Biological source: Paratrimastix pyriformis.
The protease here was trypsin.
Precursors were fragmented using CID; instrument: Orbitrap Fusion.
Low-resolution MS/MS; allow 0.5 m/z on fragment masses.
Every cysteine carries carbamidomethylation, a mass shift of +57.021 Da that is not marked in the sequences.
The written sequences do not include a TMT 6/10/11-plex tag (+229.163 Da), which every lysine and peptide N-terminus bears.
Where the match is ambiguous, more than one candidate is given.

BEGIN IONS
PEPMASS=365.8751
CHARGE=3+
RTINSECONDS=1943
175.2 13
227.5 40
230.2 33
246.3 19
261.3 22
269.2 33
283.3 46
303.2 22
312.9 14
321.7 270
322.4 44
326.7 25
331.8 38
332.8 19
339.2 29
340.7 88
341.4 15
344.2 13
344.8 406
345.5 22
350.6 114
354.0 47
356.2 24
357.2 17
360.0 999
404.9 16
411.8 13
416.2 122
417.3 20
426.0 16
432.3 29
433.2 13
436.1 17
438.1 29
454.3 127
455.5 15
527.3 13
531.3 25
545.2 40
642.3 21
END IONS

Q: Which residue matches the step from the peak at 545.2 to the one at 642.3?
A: The step is 97.1; proline (P) has residue mass 97.1 and matches it.

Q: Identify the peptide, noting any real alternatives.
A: HSPEGLAR (99%)

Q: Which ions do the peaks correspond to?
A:
y6²⁺ 321.7
a1 339.2
b4²⁺ 340.7
p-H2O³⁺ 360.0
y4 416.2
y4+i 417.3
b2 454.3
b2+i 455.5
y5 545.2
y6 642.3

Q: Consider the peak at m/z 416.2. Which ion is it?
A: The ion y4 accounts for m/z 416.2: the last 4 residues (GLAR), charge 1+.

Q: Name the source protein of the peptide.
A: Mon2 C-terminal domain-containing protein (PAPYR_3812, A0ABQ8UMP9), residues 762 to 769.